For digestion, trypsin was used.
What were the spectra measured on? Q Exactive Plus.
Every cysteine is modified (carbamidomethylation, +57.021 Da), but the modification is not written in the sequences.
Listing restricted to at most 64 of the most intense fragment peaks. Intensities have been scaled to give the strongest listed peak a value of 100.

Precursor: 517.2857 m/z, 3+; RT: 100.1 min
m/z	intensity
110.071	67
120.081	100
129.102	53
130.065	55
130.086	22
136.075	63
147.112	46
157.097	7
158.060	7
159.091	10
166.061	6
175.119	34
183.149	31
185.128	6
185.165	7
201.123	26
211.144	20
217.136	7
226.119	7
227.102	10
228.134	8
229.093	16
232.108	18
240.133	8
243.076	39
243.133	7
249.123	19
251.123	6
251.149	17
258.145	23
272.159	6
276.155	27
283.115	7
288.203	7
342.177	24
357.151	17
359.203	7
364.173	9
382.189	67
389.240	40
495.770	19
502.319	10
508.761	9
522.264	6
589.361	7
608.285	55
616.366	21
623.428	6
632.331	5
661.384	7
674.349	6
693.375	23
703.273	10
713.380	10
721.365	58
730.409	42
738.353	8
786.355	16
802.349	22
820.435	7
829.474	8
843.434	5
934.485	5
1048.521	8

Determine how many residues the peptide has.
Number of residues: 13.

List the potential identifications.
MIHPEIVNNIIEK [confident]

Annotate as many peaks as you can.
y1 at 147.112 | y2 at 276.155 | y3 at 389.240 | y4 at 502.319 | y5 at 616.366 | y6 at 730.409 | y7 at 829.474 | b3 at 382.189 | b5 at 608.285 | b6 at 721.365 | b7 at 820.435 | b8 at 934.485 | b9 at 1048.521 | y1-18 at 129.102 | y1-17 at 130.086 | y2-18 at 258.145 | y6-17 at 713.380 | b3-18 at 364.173 | a2 at 217.136 | a6 at 693.375 | internal PE at 227.102 | internal NI at 228.134 | internal NN at 229.093 | internal EI at 243.133 | internal IH at 251.149 | internal NNI at 342.177 | imm(H) at 110.071